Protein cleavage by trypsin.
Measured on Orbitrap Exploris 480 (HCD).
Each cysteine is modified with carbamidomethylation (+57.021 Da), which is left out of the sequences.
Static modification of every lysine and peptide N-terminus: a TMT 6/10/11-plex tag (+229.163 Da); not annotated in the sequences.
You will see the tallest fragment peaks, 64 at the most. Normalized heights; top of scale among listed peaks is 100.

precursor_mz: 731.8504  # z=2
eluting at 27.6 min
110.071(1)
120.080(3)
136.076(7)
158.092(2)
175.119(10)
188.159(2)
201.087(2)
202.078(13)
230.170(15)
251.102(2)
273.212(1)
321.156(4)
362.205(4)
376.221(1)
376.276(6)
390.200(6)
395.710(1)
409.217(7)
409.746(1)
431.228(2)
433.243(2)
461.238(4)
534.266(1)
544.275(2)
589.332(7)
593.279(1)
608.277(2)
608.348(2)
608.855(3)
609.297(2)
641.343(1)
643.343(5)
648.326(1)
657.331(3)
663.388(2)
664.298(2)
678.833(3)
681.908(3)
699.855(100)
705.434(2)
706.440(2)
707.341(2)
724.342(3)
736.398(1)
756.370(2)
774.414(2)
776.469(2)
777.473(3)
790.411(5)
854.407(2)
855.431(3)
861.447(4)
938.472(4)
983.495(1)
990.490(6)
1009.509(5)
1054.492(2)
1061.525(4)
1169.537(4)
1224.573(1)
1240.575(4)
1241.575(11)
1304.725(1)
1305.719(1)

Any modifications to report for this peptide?
Yes, the peptide has oxidation on M3.

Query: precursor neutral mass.
1461.686 Da, i.e. (m/z − 1.00728) × 2.

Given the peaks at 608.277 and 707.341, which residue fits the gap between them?
The two peaks differ by 99.064; this matches valine (V), residue mass 99.068.

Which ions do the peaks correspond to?
imm F	120.080
imm Y	136.076
y1-NH3	158.092
y1	175.119
tag ion	230.170
y2-NH3	321.156
a1	362.205
b1	390.200
y3	409.217
a2	433.243
b2	461.238
b3-CH4SO	544.275
b3	608.277
y5	609.297
b4-CH4SO	643.343
precursor-CH4SO^2	699.855
b4	707.341
y6	756.370
b5-CH4SO	790.411
b5	854.407
y7	855.431
b6-CH4SO	861.447
y8-CH4SO	938.472
b7-CH4SO	990.490
y9-CH4SO	1009.509
b7	1054.492
b8-CH4SO	1061.525

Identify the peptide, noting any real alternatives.
CAM(ox)VFAEAYR
Match confidence: 90%

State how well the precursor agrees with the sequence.
theoretical_mz=731.8547; error=-5.8 ppm.